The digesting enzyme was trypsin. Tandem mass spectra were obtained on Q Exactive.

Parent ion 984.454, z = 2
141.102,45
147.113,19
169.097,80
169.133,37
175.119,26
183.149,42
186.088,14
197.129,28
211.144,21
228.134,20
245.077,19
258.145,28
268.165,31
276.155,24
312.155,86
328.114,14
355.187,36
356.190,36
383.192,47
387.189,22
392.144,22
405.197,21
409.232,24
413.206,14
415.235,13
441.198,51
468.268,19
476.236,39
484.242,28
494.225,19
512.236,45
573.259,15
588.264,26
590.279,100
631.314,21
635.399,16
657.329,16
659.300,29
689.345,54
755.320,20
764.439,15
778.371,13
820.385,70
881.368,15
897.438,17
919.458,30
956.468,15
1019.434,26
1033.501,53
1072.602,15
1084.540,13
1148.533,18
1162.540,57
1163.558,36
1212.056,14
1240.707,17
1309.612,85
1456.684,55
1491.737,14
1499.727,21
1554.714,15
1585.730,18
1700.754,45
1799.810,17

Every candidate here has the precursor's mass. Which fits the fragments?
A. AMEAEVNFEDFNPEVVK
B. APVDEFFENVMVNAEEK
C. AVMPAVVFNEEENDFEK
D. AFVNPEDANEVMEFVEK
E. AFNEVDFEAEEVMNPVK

APVDEFFENVMVNAEEK, option B.

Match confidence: 99%
Interpreted peaks: a(2) at 141.10 | y(1) at 147.11 | b(2) at 169.10 | internal-PV-CO at 169.13 | internal-NA at 186.09 | internal-PV at 197.13 | internal-DE at 245.08 | y(2)-H2O at 258.15 | b(3) at 268.17 | y(2) at 276.16 | internal-PVD at 312.16 | b(4) at 383.19 | y(3)-H2O at 387.19 | internal-DEF at 392.14 | y(3) at 405.20 | internal-PVDE at 441.20 | y(4) at 476.24 | a(5) at 484.24 | b(5)-H2O at 494.23 | b(5) at 512.24 | y(5)-NH3 at 573.26 | internal-PVDEF at 588.26 | y(5) at 590.28 | a(6) at 631.31 | b(6) at 659.30 | y(6) at 689.35 | y(7) at 820.39 | y(8) at 919.46 | y(9) at 1033.50 | b(10) at 1148.53 | y(10) at 1162.54 | y(11) at 1309.61 | y(12) at 1456.68 | y(13) at 1585.73 | y(14) at 1700.75 | y(15) at 1799.81